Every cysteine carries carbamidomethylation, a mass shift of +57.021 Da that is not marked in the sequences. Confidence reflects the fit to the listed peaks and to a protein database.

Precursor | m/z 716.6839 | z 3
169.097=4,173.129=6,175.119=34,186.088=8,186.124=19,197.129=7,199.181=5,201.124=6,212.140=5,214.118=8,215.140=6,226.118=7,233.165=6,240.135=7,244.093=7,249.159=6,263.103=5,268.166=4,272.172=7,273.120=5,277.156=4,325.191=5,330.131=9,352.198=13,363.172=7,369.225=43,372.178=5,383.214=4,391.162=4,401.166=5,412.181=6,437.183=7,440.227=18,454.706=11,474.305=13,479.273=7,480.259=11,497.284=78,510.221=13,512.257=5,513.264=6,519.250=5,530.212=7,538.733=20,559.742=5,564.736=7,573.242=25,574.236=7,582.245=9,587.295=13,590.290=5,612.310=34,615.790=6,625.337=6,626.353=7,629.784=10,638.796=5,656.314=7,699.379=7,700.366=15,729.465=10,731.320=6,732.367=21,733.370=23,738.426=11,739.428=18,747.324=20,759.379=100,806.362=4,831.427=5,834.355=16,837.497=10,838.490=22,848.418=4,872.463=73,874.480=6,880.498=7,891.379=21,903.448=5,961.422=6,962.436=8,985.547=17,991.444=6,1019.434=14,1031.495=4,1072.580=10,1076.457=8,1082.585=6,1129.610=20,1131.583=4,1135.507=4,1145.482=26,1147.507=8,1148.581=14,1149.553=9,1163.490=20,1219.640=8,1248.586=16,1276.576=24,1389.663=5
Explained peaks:
175.12 → y1
272.17 → y2
369.23 → y3
497.28 → y4
612.31 → y5
759.38 → y6
872.46 → y7
985.55 → y8
1072.58 → y9
1129.61 → y10
440.23 → b4
587.30 → b5
747.32 → b6
834.36 → b7
891.38 → b8
1019.43 → b9
510.22 → b9 2+
1076.46 → b10
538.73 → b10 2+
1163.49 → b11
582.25 → b11 2+
1276.58 → b12
638.80 → b12 2+
1389.66 → b13
352.20 → y3-NH3
479.27 → y4-H2O
480.26 → y4-NH3
437.18 → b8-H2O 2+
1145.48 → b11-H2O
573.24 → b11-H2O 2+
629.78 → b12-H2O 2+
806.36 → a7
991.44 → a9
1248.59 → a12
169.10 → int(PA)
173.13 → int(SL-CO)
186.09 → int(GQ)
201.12 → int(SL)
226.12 → int(QP)
244.09 → int(DQ)
263.10 → int(DF)
273.12 → int(SGQ)
391.16 → int(FDQ)
Likeliest peptide: RPADFCSGQGSLIFDQPPR - very high, 99%
Calculated monoisotopic mass: 2147.0218 Da; Share of listed intensity explained: 64%; Backbone bonds with an ion: 15 of 18; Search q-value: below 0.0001; Order not fixed by the main ion series: R1-D4
Probably mixed in: SDFDQVLLEHAR (2+), giving y3 383.21, y4 512.26, y6 738.43, y7 837.50

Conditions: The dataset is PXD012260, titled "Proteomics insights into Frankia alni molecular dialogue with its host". Source organism: Frankia alni ACN14a. Experimental condition: strain: ACN14a. The proteins had been digested by trypsin. Instrument = Q Exactive.